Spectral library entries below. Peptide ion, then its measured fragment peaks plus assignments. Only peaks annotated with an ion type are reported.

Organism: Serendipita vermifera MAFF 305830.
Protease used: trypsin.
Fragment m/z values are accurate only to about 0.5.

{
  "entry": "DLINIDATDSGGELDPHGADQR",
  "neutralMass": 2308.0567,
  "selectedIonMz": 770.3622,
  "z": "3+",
  "mz": [229.14, 303.32, 448.26, 456.38, 552.26, 569.45, 570.57, 598.03, 626.41, 670.08, 694.65, 738.47, 755.69, 780.41, 781.44, 813.29, 862.21, 871.17, 927.69, 984.47, 1041.33, 1058.56, 1414.69, 1415.63],
  "relInt": [24, 55, 40, 56, 81, 143, 40, 26, 56, 75, 277, 35, 29, 112, 19, 93, 156, 1000, 339, 549, 208, 32, 21, 23],
  "annotation": ["b2+", "y2+", "y8++", "b4+", "b5-NH3+", "b5+", "b5+ isotope", "y11++", "y12++", "y13++", "y20+++", "b7-NH3+", "b7+", "y7+", "y7+ isotope", "y16++", "y17-H2O++", "y17++", "y18++", "y19++", "y20++", "b10+", "b14+", "b14+ isotope"]
}
How sure: very high, 99%

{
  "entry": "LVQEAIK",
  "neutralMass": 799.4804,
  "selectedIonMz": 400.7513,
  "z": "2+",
  "mz": [147.10, 185.26, 213.21, 460.40, 588.33, 589.39, 654.37, 687.53],
  "relInt": [28, 192, 174, 37, 1000, 107, 40, 47],
  "annotation": ["y1+", "a2+", "b2+", "y4+", "y5+", "y5+ isotope", "b6+", "y6+"]
}
How sure: very high, 99%